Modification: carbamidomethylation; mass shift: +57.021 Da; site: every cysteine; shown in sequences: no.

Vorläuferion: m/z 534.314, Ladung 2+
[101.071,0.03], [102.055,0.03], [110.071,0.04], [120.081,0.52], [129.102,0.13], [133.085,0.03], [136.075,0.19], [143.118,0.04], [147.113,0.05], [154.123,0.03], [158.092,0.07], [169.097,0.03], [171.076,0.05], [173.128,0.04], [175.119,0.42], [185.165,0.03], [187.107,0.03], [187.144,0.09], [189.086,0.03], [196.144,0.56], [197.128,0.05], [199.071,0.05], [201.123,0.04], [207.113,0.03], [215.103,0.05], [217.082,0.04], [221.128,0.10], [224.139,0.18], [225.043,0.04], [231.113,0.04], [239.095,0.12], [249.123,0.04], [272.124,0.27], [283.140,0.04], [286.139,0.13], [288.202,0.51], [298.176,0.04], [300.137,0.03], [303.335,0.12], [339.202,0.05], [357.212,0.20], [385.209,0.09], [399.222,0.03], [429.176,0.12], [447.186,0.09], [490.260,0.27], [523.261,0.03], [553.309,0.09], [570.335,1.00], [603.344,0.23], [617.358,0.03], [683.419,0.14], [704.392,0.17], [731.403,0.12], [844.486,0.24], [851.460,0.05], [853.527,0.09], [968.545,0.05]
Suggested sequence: VDGLIPGQLR
Confidence: 0.99
Intensity explained: 44%; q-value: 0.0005; Precursor neutral mass: 1066.613 Da
Peak labels: 175.119 = y1, 288.202 = y2, 570.335 = y5, 683.419 = y6, 853.527 = y8, 968.545 = y9, 215.103 = b2, 272.124 = b3, 385.209 = b4, 158.092 = y1-NH3, 553.309 = y5-NH3, 187.107 = a2, 357.212 = a4, 283.140 = int. PGQ, 286.139 = int. DGL, 399.222 = int. DGLI, 101.071 = imm. Q

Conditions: Digestion: trypsin. Instrument for these spectra: Q Exactive HF.